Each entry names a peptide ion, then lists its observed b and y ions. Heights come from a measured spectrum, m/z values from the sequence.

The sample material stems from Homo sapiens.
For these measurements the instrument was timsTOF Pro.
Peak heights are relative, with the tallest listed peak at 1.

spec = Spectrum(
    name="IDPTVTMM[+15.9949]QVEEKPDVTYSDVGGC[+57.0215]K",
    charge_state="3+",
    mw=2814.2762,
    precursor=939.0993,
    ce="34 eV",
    ions=[(427.219, 0.19, "b_4"), (526.287, 0.47, "b_5"), (627.335, 1.00, "b_6"), (635.282, 0.05, "y_6"), (649.290, 0.52, "y_12²⁺"), (758.375, 0.72, "b_7"), (759.863, 0.43, "b_13²⁺"), (842.380, 0.40, "y_15²⁺"), (885.377, 0.50, "y_8"), (891.914, 0.39, "y_16²⁺"), (905.411, 0.37, "b_8"), (986.425, 0.13, "y_9"), (1029.461, 0.39, "y_18²⁺"), (1094.982, 0.24, "y_19²⁺"), (1145.505, 0.55, "y_20²⁺"), (1294.090, 0.42, "y_23²⁺"), (1297.573, 0.45, "y_12"), (1351.603, 0.49, "y_24²⁺")]
)

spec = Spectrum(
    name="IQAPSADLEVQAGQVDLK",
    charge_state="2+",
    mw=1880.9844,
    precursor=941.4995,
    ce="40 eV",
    ions=[(242.150, 0.22, "b_2"), (260.197, 0.51, "y_2"), (313.187, 0.41, "b_3"), (375.224, 0.51, "y_3"), (474.292, 0.50, "y_4"), (568.309, 0.26, "b_6"), (602.351, 0.43, "y_5"), (659.372, 0.63, "y_6"), (683.336, 0.32, "b_7"), (730.409, 0.48, "y_7"), (796.420, 0.51, "b_8"), (858.468, 0.50, "y_8"), (925.463, 0.60, "b_9"), (957.536, 0.29, "y_9"), (1024.531, 0.37, "b_10"), (1086.579, 0.32, "y_10"), (1152.589, 1.00, "b_11"), (1199.663, 0.39, "y_11"), (1569.812, 0.15, "y_15")]
)

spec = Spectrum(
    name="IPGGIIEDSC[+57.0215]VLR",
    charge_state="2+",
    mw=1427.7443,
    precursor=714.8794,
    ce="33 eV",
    ions=[(211.144, 0.21, "b_2"), (268.166, 0.27, "b_3"), (288.203, 0.23, "y_2"), (325.187, 0.43, "b_4"), (387.271, 0.33, "y_3"), (438.271, 1.00, "b_5"), (547.302, 0.17, "y_4"), (551.355, 0.30, "b_6"), (634.334, 0.30, "y_5"), (680.398, 0.19, "b_7"), (749.361, 0.27, "y_6"), (795.425, 0.26, "b_8"), (878.404, 0.90, "y_7"), (882.457, 0.29, "b_9"), (991.488, 0.90, "y_8"), (1042.487, 0.24, "b_10"), (1104.572, 0.44, "y_9"), (1141.556, 0.16, "b_11"), (1161.593, 0.24, "y_10"), (1218.615, 0.39, "y_11"), (1254.640, 0.08, "b_12"), (1315.667, 0.18, "y_12")]
)

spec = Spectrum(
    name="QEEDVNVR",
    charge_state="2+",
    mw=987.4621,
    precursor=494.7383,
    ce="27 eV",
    ions=[(388.230, 0.74, "y_3"), (487.299, 0.80, "y_4"), (602.326, 0.54, "y_5"), (731.368, 0.42, "y_6"), (860.411, 1.00, "y_7")]
)

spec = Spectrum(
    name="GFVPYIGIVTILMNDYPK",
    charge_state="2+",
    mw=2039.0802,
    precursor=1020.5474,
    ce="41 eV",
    ions=[(401.218, 0.82, "b_4"), (522.256, 1.00, "y_4"), (734.387, 0.41, "b_7"), (847.471, 0.48, "b_8"), (880.423, 0.35, "y_7"), (993.507, 0.37, "y_8"), (1094.555, 0.66, "y_9"), (1193.623, 0.45, "y_10")]
)

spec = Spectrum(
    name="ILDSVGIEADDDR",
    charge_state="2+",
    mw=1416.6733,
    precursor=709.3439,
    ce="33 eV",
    ions=[(227.175, 0.42, "b_2"), (290.146, 0.63, "y_2"), (342.202, 0.66, "b_3"), (405.173, 0.46, "y_3"), (429.234, 0.61, "b_4"), (520.200, 0.32, "y_4"), (528.303, 0.84, "b_5"), (585.324, 0.54, "b_6"), (591.237, 0.47, "y_5"), (698.408, 0.04, "b_7"), (720.279, 0.99, "y_6"), (827.451, 0.11, "b_8"), (833.364, 0.53, "y_7"), (890.385, 1.00, "y_8"), (989.453, 0.31, "y_9"), (1076.485, 0.31, "y_10"), (1191.512, 0.57, "y_11"), (1304.596, 0.21, "y_12")]
)

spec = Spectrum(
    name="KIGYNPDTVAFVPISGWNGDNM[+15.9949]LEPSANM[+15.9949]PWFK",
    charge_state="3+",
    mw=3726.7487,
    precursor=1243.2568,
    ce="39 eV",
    ions=[(576.314, 0.48, "b_5"), (577.313, 0.66, "y_4"), (603.811, 1.00, "b_11²⁺"), (653.346, 0.59, "b_12²⁺"), (830.441, 0.58, "b_16²⁺"), (838.392, 0.39, "y_6"), (980.502, 0.48, "b_18²⁺"), (988.510, 0.14, "b_9"), (1093.514, 0.93, "y_9"), (1206.615, 0.35, "b_11"), (1212.043, 0.32, "y_21²⁺"), (1222.556, 0.89, "y_10"), (1261.578, 0.44, "y_22²⁺"), (1305.684, 0.42, "b_12"), (1318.129, 0.47, "b_24²⁺"), (1602.853, 0.48, "b_15")]
)

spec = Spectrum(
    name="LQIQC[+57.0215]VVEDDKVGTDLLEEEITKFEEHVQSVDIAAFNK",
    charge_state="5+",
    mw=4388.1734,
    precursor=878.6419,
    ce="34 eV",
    ions=[(408.224, 0.94, "y_3"), (479.261, 0.61, "y_4"), (483.293, 1.00, "b_4"), (643.323, 0.48, "b_5"), (663.382, 0.79, "y_6"), (729.373, 0.61, "y_13²⁺"), (742.392, 0.47, "b_6"), (841.460, 0.14, "b_7"), (850.912, 0.89, "b_15²⁺"), (964.510, 0.51, "y_9"), (970.503, 0.46, "b_8"), (982.000, 0.43, "y_17²⁺"), (1092.568, 0.29, "y_10"), (1232.106, 0.06, "y_21²⁺")]
)

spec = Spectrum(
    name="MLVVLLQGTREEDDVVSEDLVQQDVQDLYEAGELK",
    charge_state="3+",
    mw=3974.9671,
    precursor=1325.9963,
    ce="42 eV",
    ions=[(446.261, 0.82, "y_4"), (517.298, 0.78, "y_5"), (519.261, 1.00, "y_9²⁺"), (646.341, 0.62, "y_6"), (809.404, 0.60, "y_7"), (849.940, 0.62, "b_15²⁺"), (1037.515, 0.29, "y_9"), (1121.567, 0.62, "b_20²⁺"), (1235.131, 0.53, "b_22²⁺")]
)

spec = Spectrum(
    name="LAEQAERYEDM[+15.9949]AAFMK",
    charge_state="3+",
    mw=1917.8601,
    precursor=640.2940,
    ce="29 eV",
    ions=[(278.153, 0.50, "y_2"), (314.171, 0.27, "b_3"), (415.183, 0.51, "y_7²⁺"), (425.222, 0.23, "y_3"), (442.230, 0.38, "b_4"), (496.259, 0.24, "y_4"), (567.296, 0.41, "y_5"), (639.286, 0.30, "y_10²⁺"), (703.808, 0.72, "y_11²⁺"), (712.312, 0.37, "b_12²⁺"), (714.331, 0.27, "y_6"), (739.326, 0.63, "y_12²⁺"), (798.410, 0.40, "b_7"), (803.355, 1.00, "y_13²⁺"), (829.358, 0.14, "y_7"), (867.877, 0.70, "y_14²⁺"), (903.395, 0.34, "y_15²⁺"), (1121.464, 0.04, "y_9")]
)

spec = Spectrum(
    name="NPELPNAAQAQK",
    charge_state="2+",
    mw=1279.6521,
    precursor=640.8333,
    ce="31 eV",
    ions=[(212.103, 0.17, "b_2"), (341.146, 0.33, "b_3"), (346.208, 0.31, "y_3"), (454.230, 0.18, "b_4"), (474.267, 0.27, "y_4"), (545.304, 0.31, "y_5"), (616.341, 0.15, "y_6"), (665.325, 0.17, "b_6"), (730.384, 0.13, "y_7"), (736.362, 0.05, "b_7"), (827.437, 1.00, "y_8"), (940.521, 0.38, "y_9"), (1006.495, 0.10, "b_10"), (1069.564, 0.10, "y_10")]
)

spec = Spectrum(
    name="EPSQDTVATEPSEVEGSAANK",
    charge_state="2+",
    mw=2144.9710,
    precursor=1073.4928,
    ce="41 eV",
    ions=[(403.230, 0.68, "y_4"), (442.193, 0.88, "b_4"), (676.326, 0.64, "y_7"), (757.336, 0.63, "b_7"), (775.394, 0.54, "y_8"), (828.373, 1.00, "b_8"), (904.437, 0.21, "y_9"), (929.421, 0.62, "b_9"), (1058.464, 0.60, "b_10"), (1088.522, 0.33, "y_11"), (1217.564, 0.38, "y_12")]
)

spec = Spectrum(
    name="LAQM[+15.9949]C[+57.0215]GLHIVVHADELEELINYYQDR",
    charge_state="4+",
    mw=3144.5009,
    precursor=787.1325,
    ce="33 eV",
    ions=[(290.146, 0.39, "y_2"), (313.187, 0.41, "b_3"), (418.204, 0.60, "y_3"), (429.691, 0.32, "y_6²⁺"), (460.222, 0.35, "b_4"), (464.212, 0.81, "b_8²⁺"), (486.233, 0.56, "y_7²⁺"), (542.775, 0.54, "y_8²⁺"), (581.268, 0.75, "y_4"), (688.352, 0.04, "b_12²⁺"), (723.871, 0.42, "b_13²⁺"), (744.331, 0.66, "y_5"), (781.384, 0.35, "b_14²⁺"), (845.906, 0.05, "b_15²⁺"), (858.374, 0.57, "y_6"), (902.448, 0.46, "b_16²⁺"), (927.418, 0.39, "b_8"), (966.969, 0.48, "b_17²⁺"), (971.458, 1.00, "y_7"), (1031.490, 0.32, "b_18²⁺"), (1040.502, 0.15, "b_9"), (1084.542, 0.24, "y_8"), (1088.032, 0.28, "b_19²⁺")]
)

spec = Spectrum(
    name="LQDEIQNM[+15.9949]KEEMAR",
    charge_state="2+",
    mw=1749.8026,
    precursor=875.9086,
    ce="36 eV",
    ions=[(377.197, 1.00, "y_3"), (506.239, 0.90, "y_4"), (599.304, 0.53, "b_5"), (910.412, 0.12, "y_7"), (1024.455, 0.57, "y_8"), (1152.514, 0.24, "y_9")]
)